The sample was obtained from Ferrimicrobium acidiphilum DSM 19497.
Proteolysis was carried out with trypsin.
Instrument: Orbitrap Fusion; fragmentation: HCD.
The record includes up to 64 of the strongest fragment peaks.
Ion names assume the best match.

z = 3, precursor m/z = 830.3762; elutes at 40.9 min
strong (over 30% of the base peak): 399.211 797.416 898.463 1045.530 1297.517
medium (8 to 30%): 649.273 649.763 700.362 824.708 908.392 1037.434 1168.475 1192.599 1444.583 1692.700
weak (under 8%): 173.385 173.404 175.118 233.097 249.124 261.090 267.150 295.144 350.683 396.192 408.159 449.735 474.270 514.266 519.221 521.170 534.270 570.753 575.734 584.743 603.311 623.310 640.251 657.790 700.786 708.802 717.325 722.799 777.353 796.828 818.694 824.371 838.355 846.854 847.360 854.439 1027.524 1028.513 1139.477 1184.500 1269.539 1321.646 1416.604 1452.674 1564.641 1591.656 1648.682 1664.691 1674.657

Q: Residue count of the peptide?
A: Peptide length = 20 residues.

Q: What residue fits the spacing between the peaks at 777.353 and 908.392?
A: Difference 131.039, in line with methionine (M) (residue mass 131.040).

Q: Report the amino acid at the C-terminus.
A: R = arginine.

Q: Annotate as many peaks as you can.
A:
- y1, 175.118
- int ME-CO, 233.097
- int FT, 249.124
- int ME, 261.090
- int FF-CO, 267.150
- int FF, 295.144
- y6++, 350.683
- int FFT, 396.192
- y7++, 399.211
- int MEF, 408.159
- y8++, 449.735
- y4, 474.270
- y9-H2O++, 514.266
- b8++, 519.221
- int MEME, 521.170
- b4, 534.270
- b9-H2O++, 575.734
- b9++, 584.743
- y5, 603.311
- b10-H2O++, 640.251
- y6, 700.362
- b11++, 722.799
- b6, 777.353
- y7, 797.416
- precursor-H2O+++, 824.371
- precursor-H2O+++ isotope, 824.708
- b13++, 846.854
- b13++ isotope, 847.360
- y8, 898.463
- b7, 908.392
- y9-H2O, 1027.524
- y9-NH3, 1028.513
- b8, 1037.434
- y9, 1045.530
- b9, 1168.475
- y10, 1192.599
- b10, 1297.517
- y11, 1321.646
- b11, 1444.583
- y12, 1452.674
- b12, 1591.656
- b13, 1692.700

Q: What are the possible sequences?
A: TREFDQMEMEFFTPPELADR (high, 99%)

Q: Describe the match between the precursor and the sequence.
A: We calculate m/z 830.3752, so the error is +1.2 ppm.

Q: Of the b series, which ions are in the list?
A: b4, b6, b7, b8, b9, b10, b11, b12 and b13.